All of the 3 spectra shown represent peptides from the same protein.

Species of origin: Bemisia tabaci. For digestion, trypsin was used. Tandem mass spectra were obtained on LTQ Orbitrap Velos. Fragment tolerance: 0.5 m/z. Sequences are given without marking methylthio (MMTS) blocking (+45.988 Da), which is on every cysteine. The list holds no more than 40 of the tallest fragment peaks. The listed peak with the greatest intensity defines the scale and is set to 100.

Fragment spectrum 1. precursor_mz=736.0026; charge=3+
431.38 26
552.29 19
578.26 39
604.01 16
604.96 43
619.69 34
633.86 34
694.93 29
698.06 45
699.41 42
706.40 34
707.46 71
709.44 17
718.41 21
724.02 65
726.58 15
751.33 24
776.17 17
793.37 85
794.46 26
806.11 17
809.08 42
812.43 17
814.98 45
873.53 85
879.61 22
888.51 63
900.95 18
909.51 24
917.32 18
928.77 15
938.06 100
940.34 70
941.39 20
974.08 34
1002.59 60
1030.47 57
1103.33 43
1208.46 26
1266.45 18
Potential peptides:
#1 DSEEEDLREYFSQFGNIK [99%]
Identified fragments:
938.06: y15^2
793.37: y7
873.53: y14^2
707.46: b11^2
940.34: y8
888.51: b14^2
1002.59: y16^2
1030.47: b17^2
814.98: b13^2
1103.33: b9 or y9
809.08: y13^2
578.26: y5
633.86: b10^2
974.08: b16^2
706.40: y6
694.93: y11^2
794.46: y7 isotope
431.38: y4
941.39: y8 isotope
552.29: b9^2 or y9^2
917.32: b15^2
1266.45: b10
806.11: b13-H2O^2 or b13-NH3^2
776.17: y7-NH3

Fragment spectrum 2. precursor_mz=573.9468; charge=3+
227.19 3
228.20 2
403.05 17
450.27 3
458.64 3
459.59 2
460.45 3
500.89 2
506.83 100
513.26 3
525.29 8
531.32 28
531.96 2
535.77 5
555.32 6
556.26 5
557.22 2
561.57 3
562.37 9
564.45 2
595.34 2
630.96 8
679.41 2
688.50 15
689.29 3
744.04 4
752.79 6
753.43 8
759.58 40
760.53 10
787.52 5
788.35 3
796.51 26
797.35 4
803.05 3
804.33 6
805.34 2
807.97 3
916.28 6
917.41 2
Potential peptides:
#1 GASEDAKQEPEQFRK [99%]
Identified fragments:
506.83: b10^2
531.32: y8^2 or b6
796.51: y13^2
403.05: y6^2
688.50: y11^2
525.29: b14^3 or y13-H2O^3
630.96: y10^2
804.33: y6
752.79: y12^2
916.28: b9
450.27: y3
513.26: b6-H2O
595.34: y9^2
805.34: y6 isotope
917.41: b9 isotope

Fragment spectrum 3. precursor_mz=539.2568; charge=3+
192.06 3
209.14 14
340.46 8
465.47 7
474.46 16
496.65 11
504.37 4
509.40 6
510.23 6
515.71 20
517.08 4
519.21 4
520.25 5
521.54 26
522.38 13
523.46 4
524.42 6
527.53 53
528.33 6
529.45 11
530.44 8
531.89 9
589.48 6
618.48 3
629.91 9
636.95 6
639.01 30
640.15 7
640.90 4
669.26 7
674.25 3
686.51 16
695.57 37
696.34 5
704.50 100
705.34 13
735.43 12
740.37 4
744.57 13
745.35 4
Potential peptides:
#1 AHMVDDAMAHRPHK [99%]
Identified fragments:
704.50: y12^2
695.57: y12-H2O^2
639.01: y11^2
515.71: y13^3
474.46: y8^2
209.14: b2
735.43: b13^2
629.91: y11-H2O^2
531.89: y9^2
669.26: b6
589.48: y10^2
740.37: b7
618.48: b11^2

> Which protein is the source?
RRM domain-containing protein (BEMITA_LOCUS4688, A0A9P0A6S8).

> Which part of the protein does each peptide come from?
GASEDAKQEPEQFRK (2-16), AHMVDDAMAHRPHK (66-79), DSEEEDLREYFSQFGNIK (115-132).

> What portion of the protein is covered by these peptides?
47 out of 329 residues (14%).